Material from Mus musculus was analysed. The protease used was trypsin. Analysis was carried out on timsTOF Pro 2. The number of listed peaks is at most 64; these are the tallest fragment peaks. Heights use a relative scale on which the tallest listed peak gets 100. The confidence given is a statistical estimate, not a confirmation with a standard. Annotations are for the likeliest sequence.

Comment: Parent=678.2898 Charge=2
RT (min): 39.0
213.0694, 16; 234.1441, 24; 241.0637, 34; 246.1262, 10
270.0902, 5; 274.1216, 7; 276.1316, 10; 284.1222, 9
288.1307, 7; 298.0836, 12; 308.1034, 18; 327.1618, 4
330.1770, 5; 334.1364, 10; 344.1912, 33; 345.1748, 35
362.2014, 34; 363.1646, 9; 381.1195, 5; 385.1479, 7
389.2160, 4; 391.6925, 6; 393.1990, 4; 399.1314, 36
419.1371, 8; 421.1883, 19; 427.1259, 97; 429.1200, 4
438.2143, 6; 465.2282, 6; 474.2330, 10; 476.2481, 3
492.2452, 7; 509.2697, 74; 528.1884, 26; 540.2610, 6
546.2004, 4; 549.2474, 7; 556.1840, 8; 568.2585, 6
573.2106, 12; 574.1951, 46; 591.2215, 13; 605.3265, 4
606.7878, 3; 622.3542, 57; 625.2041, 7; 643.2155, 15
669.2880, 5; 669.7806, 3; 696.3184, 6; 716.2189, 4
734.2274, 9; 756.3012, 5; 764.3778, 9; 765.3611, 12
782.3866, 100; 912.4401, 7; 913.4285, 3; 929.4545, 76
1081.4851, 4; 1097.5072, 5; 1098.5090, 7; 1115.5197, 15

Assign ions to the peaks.
234.1441 is y2, 362.2014 is y3, 509.2697 is y4, 622.3542 is y5, 782.3866 is y6, 391.6925 is y6^2, 929.4545 is y7, 465.2282 is y7^2, 1115.5197 is y9, 606.7878 is y10^2, 241.0637 is b2, 298.0836 is b3, 427.1259 is b4, 574.1951 is b5, 734.2274 is b6, 344.1912 is y3-18, 345.1748 is y3-17, 492.2452 is y4-17, 605.3265 is y5-17, 764.3778 is y6-18, 765.3611 is y6-17, 912.4401 is y7-17, 1097.5072 is y9-18, 549.2474 is y9-18^2, 556.1840 is b5-18, 716.2189 is b6-18, 213.0694 is a2, 270.0902 is a3, 399.1314 is a4, 546.2004 is a5, 669.2880 is parent-18^2, 669.7806 is parent-17^2, 246.1262 is internal C[Carbamidomethyl]L-28, 274.1216 is internal C[Carbamidomethyl]L, 276.1316 is internal FQ, 284.1222 is internal PGE, 308.1034 is internal FC[Carbamidomethyl], 334.1364 is internal GEF, 363.1646 is internal FQS, 389.2160 is internal LFQ, 421.1883 is internal FC[Carbamidomethyl]L, 476.2481 is internal LFQS, 568.2585 is internal FC[Carbamidomethyl]LF, 591.2215 is internal PGEFC[Carbamidomethyl]

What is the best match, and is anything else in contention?
  C[Pyro-carbamidomethyl]PGEFC[Carbamidomethyl]LFQSK [90%]

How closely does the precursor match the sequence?
Error in ppm: -2.6 (calculated m/z 678.2916).

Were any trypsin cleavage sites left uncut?
None.